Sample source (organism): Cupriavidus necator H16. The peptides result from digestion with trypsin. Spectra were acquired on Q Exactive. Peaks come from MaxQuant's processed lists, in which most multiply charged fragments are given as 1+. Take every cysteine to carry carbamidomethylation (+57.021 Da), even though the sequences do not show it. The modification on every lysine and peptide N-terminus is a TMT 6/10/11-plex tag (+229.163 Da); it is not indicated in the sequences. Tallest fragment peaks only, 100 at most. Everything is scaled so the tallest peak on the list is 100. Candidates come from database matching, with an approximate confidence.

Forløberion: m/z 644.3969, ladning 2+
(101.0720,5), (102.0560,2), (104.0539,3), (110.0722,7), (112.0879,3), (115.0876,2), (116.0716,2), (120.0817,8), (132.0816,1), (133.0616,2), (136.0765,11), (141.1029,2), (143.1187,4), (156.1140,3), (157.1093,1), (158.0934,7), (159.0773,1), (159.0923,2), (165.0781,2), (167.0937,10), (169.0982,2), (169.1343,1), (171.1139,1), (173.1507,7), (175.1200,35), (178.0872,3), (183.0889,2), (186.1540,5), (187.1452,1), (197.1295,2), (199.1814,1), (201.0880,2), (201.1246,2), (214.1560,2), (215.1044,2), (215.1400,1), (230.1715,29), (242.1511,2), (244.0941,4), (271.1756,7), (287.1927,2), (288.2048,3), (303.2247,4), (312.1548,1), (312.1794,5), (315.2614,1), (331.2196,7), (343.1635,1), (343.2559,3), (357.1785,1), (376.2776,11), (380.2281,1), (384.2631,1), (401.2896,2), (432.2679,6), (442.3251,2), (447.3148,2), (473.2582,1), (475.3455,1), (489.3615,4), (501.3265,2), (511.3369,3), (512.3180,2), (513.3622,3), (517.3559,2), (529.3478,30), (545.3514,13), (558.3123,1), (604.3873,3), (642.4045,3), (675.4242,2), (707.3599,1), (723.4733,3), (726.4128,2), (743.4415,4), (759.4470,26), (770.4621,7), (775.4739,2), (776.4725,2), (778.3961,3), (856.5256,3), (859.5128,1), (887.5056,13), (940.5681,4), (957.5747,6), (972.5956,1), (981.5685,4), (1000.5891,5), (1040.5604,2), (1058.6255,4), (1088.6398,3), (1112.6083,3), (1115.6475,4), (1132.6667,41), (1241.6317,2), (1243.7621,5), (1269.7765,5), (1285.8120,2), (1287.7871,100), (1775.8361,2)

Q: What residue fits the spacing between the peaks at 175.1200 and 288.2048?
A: The residue matching the gap of 113.0848 is leucine or isoleucine (L/I), residue mass 113.0841.

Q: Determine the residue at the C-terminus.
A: Arginine, written R.

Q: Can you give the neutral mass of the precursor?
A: The calculation (m/z − 1.00728) × 2 returns 1286.779 Da.

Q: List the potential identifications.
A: TTLVDQLLR (prob. 99%)

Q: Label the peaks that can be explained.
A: 101.0720 [immonium Q] | 112.0879 [immonium R-NH3] | 157.1093 [y1-H2O] | 158.0934 [y1-NH3] | 175.1200 [y1] | 230.1715 [whole tag] | 271.1756 [y2-NH3] | 288.2048 [y2] | 303.2247 [a1] | 331.2196 [b1] | 343.1635 [int(VDQ)] | 357.1785 [int(DQL)] | 384.2631 [y3-NH3] | 401.2896 [y3] | 432.2679 [b2] | 511.3369 [y4-H2O] | 512.3180 [y4-NH3] | 517.3559 [a3] | 529.3478 [y4] | 545.3514 [b3] | 726.4128 [y6-NH3] | 743.4415 [y6] | 759.4470 [b5] | 856.5256 [y7] | 859.5128 [a6] | 887.5056 [b6] | 957.5747 [y8] | 972.5956 [a7] | 1000.5891 [b7] | 1287.7871 [precursor]

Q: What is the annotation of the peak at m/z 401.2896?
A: The peak at m/z 401.2896 is assigned to y3, which represents the last 3 residues (LLR), charge 1+.

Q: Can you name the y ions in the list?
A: y1, y2, y3, y4, y6, y7 and y8.